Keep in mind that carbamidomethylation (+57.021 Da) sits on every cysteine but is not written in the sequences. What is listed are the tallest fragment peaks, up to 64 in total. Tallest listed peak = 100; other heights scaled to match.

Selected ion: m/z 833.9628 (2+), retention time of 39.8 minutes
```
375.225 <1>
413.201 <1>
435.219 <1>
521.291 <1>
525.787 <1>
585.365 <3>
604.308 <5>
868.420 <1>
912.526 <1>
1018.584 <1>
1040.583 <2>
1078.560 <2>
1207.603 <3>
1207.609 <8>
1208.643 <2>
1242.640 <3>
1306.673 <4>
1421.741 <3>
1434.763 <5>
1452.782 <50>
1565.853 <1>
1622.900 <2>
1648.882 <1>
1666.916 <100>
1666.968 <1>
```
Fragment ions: 375.23 y3 | 585.37 y5 | 912.53 y8 | 1040.58 y9 | 1242.64 y11 | 1452.78 y13 | 1565.85 y14 | 1421.74 b13 | 1434.76 y13-H2O | 1666.92 p | 413.20 int PISD
Proposed peptide: TIPISDQGRNPIEVK
Assignment confidence: 99%
Calculated monoisotopic mass: 1665.9050 Da | Precursor error: +3.6 ppm | Peptide ends: one end was not made by the enzyme | Order taken from the database: P3-I4, S5-D6, G8-N10, P11-I12, V14-K15

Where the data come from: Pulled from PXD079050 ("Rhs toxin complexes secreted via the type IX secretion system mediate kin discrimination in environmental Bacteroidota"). Source organism: Chryseobacterium nematophagum. Protease used: trypsin. The instrument in this experiment was timsTOF HT.